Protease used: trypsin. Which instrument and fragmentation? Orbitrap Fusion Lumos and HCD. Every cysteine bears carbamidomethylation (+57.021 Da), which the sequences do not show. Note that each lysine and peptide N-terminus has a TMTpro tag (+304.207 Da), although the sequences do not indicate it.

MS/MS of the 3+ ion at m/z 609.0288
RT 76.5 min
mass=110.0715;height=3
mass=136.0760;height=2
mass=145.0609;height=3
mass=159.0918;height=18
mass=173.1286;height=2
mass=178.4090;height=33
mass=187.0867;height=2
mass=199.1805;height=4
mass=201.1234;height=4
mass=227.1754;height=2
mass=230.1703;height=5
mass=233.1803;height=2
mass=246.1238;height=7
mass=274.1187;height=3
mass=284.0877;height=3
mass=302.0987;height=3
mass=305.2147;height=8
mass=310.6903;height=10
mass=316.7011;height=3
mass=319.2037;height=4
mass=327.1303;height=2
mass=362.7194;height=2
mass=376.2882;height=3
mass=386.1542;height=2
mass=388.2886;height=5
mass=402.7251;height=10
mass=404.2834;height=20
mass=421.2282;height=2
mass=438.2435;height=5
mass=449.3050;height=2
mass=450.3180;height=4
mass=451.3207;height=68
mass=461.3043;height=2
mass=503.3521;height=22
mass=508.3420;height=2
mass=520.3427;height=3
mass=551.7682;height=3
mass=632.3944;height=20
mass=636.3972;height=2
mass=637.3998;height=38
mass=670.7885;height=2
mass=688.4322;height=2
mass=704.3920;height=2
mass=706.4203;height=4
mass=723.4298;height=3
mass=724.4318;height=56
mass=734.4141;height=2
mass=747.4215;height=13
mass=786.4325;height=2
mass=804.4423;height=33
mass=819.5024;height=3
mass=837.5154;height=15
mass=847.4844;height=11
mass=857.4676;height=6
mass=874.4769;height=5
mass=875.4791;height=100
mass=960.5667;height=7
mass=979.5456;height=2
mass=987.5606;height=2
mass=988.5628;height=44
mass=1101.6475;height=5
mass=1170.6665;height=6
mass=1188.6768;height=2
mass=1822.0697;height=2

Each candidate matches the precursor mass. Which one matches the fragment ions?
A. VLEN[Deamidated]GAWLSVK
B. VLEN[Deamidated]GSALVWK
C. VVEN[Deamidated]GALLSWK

C
How many b and y ions does each candidate match? 3 for A, 5 for B and 15 for C.

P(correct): 0.99
Interpreted peaks:
451.3207 → y(1)
637.3998 → y(2)
319.2037 → y(2)++
724.4318 → y(3)
362.7194 → y(3)++
837.5154 → y(4)
404.2834 → b(1)
503.3521 → b(2)
632.3944 → b(3)
747.4215 → b(4)
804.4423 → b(5)
875.4791 → b(6)
988.5628 → b(7)
1101.6475 → b(8)
1188.6768 → b(9)
310.6903 → y(2)-NH3++
706.4203 → y(3)-H2O
819.5024 → y(4)-H2O
786.4325 → b(5)-H2O
857.4676 → b(6)-H2O
1170.6665 → b(9)-H2O
376.2882 → a(1)
847.4844 → a(6)
960.5667 → a(7)
173.1286 → internal-LS-CO
199.1805 → internal-LL-CO
201.1234 → internal-LS
227.1754 → internal-LL
246.1238 → internal-SW-CO
274.1187 → internal-SW
284.0877 → internal-EN[Deamidated]G-H2O
302.0987 → internal-EN[Deamidated]G
159.0918 → imm(W)
305.2147 → whole tag